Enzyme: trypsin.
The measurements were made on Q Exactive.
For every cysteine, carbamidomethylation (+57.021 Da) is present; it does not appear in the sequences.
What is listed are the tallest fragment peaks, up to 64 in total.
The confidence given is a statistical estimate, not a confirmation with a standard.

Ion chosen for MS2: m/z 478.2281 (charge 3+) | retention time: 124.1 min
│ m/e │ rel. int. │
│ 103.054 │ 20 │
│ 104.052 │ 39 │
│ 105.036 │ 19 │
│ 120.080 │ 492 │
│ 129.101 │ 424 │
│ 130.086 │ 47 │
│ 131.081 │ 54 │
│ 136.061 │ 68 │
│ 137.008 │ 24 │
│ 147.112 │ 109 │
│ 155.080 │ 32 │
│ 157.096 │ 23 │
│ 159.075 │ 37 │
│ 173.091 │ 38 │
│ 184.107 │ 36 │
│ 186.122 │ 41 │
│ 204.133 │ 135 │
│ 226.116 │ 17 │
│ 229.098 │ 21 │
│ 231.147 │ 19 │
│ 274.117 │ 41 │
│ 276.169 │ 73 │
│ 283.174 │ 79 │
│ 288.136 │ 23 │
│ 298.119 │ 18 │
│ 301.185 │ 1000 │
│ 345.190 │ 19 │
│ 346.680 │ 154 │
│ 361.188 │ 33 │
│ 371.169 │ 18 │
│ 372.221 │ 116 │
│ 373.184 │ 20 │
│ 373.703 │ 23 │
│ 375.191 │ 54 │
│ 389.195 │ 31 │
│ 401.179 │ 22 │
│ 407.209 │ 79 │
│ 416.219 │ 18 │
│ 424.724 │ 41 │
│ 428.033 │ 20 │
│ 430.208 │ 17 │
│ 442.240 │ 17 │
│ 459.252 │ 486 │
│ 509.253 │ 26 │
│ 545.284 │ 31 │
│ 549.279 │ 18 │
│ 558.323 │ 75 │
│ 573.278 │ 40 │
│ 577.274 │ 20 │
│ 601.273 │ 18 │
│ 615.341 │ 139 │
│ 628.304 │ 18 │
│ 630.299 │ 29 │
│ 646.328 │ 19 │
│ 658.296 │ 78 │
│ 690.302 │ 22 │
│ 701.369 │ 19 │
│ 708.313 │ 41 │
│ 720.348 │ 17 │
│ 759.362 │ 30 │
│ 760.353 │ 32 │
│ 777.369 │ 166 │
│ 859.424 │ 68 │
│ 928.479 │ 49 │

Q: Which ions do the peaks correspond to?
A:
y(1) +K	147.11
y(2) +G	204.13
y(3) +P	301.19
y(4) +A	372.22
y(5) +S	459.25
y(6) +V	558.32
y(7) +G	615.34
b(2) +FK	276.17
b(3) +M	407.21
y(1)-H2O	129.10
y(1)-NH3	130.09
y(2)-H2O	186.12
y(3)-H2O	283.17
y(9)-H3PO4++	416.22
y(10)-H3PO4	928.48
b(3)-H2O	389.20
b(5)-H3PO4	573.28
b(6)-H3PO4	720.35
b(7)-H3PO4	777.37
internal SA-CO	131.08
internal PG	155.08
internal GV	157.10
internal SA	159.08
internal APG	226.12
internal MP	229.10
Imm-M	104.05
Imm-F	120.08

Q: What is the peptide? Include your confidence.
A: FKMPS[Phospho]FGVSAPGK
P(correct): 99%